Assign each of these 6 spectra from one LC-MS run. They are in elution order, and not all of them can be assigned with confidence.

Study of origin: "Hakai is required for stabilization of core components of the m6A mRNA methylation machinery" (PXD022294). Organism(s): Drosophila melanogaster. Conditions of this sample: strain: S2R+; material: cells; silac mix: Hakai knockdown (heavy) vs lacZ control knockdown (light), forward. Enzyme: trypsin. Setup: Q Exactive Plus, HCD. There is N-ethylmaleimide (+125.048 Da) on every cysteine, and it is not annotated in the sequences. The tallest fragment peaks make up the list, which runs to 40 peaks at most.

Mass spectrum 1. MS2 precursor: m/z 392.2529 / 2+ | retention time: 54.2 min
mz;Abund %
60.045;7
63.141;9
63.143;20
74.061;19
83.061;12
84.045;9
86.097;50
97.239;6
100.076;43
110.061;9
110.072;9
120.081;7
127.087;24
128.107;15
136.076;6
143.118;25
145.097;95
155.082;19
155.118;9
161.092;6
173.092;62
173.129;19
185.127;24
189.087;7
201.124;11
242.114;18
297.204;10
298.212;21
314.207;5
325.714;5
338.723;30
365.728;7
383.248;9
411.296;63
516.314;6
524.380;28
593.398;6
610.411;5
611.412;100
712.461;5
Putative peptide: ATSLLLR(+10.01), probability 0.99
Elemental formula: C28[13C]6H64N6[15N]4O10
Theoretical neutral mass: 782.4890 Da
Backbone bonds with an ion: 6 of 6
Source protein: Nuclear pore complex protein Nup50 (Nup50, Q7K0D8)
Precursor neutral mass: 782.491 Da
Order not fixed by the main ion series: none
What each peak is: 611.41: y5, 145.10: a2, 411.30: y3, 173.09: b2, 86.10: imm. L/I, 524.38: y4, 185.13: y1, 298.21: y2, 155.08: b2-H2O, 173.13: SL-CO internal, 74.06: imm. T, 242.11: b3-H2O, 201.12: SL internal, 297.20: y5-H2O(2+), 383.25: prec-H2O(2+), 189.09: TS internal, 60.05: imm. S, 593.40: y5-H2O, 161.09: TS-CO internal, 712.46: y6, 314.21: SLL internal

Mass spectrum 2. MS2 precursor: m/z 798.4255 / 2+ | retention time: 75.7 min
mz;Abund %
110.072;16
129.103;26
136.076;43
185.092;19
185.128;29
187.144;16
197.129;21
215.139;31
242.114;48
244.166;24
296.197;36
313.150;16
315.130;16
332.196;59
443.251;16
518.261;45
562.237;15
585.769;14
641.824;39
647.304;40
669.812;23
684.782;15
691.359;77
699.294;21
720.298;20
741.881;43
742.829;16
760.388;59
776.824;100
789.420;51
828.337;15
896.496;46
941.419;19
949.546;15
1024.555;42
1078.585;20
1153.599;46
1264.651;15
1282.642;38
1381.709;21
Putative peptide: LTVEEQK(+8.01)LEGEFR(+10.01), probability 0.99
Elemental formula: C57[13C]12H112N12[15N]6O24
Theoretical neutral mass: 1594.8322 Da
Backbone bonds with an ion: 11 of 12
Source protein: ATP-binding cassette sub-family D member 3 (Abcd3, Q9VWC8)
Precursor neutral mass: 1594.836 Da
Order not fixed by the main ion series: G10-E11
What each peak is: 691.36: y11(2+), 760.39: y6, 332.20: y2, 789.42: prec-H2O(2+), 896.50: y7, 1153.60: y9, 518.26: y4, 741.88: y12(2+), 1024.56: y8, 647.30: y5, 641.82: y10(2+), 1282.64: y10, 296.20: b3-H2O, 215.14: b2, 185.13: y1, 1381.71: y11, 197.13: b2-H2O, 1078.59: b9, 187.14: a2, 443.25: b4, 1264.65: b11, 949.55: b8

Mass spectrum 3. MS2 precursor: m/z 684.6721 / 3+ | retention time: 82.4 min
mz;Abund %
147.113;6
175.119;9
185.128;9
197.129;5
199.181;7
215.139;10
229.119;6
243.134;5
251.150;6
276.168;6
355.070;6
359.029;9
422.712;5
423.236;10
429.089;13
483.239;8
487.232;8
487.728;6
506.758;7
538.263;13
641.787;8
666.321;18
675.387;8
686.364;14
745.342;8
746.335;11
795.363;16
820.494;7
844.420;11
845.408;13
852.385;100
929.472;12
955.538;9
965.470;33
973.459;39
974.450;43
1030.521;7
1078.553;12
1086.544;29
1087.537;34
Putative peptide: KGESQTNVEIIGEQDFTR as its M+1 isotope, probability 0.75; or KGESQTN(+0.98)VEIIGEQDFTR, probability 0.05; or KGESQ(+0.98)TNVEIIGEQDFTR, probability 0.05
Source protein: T-complex protein 1 subunit gamma (CCT3, P48605)
Precursor neutral mass: 2050.994 Da (M+1 peak)
What each peak is, assuming the first: 852.39: y7, 973.46: b9, 965.47: y8, 1086.54: b10, 666.32: y5, 795.36: y6, 538.26: y4, 1078.55: y9, 844.42: b8, 423.24: y3, 215.14: EI-CO internal, 175.12: y1, 745.34: b7, 487.23: b9(2+), 483.24: y8(2+), 276.17: y2, 229.12: VE internal, 243.13: EI internal, 422.71: b8(2+)

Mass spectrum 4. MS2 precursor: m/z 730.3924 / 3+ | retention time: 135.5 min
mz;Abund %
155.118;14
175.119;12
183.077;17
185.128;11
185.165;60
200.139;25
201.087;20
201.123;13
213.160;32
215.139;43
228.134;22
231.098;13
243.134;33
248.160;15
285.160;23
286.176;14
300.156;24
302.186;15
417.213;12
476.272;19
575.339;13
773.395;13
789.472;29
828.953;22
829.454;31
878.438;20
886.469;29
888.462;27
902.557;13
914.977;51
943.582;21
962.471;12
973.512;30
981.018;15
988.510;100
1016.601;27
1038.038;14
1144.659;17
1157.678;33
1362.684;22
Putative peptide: IEGLN(+0.98)GKLPNLDM(+15.99)FNLVQR as its M+1 isotope, probability 0.40; or something unlisted, probability 0.60
Precursor neutral mass: 2188.155 Da (M+1 peak)
What each peak is: 215.14: a2, 243.13: b2, 973.51: y17(2+), 888.46: y15(2+), 300.16: b3, 1362.68: y11, 1038.04: y18(2+), 175.12: y1

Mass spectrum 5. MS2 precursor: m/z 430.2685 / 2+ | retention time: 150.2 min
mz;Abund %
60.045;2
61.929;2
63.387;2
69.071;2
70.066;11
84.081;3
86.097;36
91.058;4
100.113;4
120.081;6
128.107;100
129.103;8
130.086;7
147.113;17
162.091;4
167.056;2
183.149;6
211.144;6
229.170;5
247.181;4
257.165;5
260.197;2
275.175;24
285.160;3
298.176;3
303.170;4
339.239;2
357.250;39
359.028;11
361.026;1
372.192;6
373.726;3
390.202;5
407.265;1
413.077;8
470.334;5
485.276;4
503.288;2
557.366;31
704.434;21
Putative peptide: (+42.01)-IFSLPIK, probability 0.90
Elemental formula: C43H70N8O10
Theoretical neutral mass: 858.5215 Da
Backbone bonds with an ion: 6 of 6
Precursor neutral mass: 858.522 Da
Order not fixed by the main ion series: none
What each peak is: 128.11: a1, 357.25: y3, 86.10: imm. L/I, 557.37: y5, 275.18: a2, 704.43: y6, 147.11: y1, 70.07: imm. P, 129.10: y1-H2O, 130.09: y1-NH3, 120.08: imm. F, 372.19: b3-H2O, 211.14: LP internal, 183.15: LP-CO internal, 390.20: b3, 470.33: y4, 303.17: b2, 485.28: b4-H2O, 84.08: imm. K-NH3, 298.18: SLP internal, 285.16: b2-H2O, 339.24: y3-H2O, 260.20: y2, 60.05: imm. S, 503.29: b4

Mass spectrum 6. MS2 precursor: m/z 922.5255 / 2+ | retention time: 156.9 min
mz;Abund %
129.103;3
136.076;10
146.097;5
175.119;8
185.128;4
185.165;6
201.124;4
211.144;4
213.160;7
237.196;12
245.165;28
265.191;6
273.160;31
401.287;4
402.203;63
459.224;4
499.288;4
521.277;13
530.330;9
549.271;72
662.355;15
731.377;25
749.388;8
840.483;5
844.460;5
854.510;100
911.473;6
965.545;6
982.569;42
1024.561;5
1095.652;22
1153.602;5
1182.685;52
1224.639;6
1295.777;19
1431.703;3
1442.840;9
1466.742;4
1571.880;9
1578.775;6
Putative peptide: (+26.02)-VFEFLSLQPQVELLR, probability 0.90
Theoretical neutral mass: 1843.0244 Da
Backbone bonds with an ion: 10 of 14
Source protein: Mitochondrial potassium channel ATP-binding subunit (Dmel\CG1824, Q9VYL5)
Precursor neutral mass: 1843.036 Da
Order not fixed by the main ion series: V1-F2, P9-V11
What each peak is: 854.51: y7, 549.27: b4, 402.20: b3, 1182.69: y10, 982.57: y8, 273.16: b2, 245.17: a2, 731.38: b6-H2O, 1095.65: y9, 1295.78: y11, 662.36: b5, 521.28: a4, 1442.84: y12, 1571.88: y13, 530.33: y4, 749.39: b6, 175.12: y1, 965.55: y8-NH3, 844.46: b7-H2O, 201.12: LS internal, 401.29: y3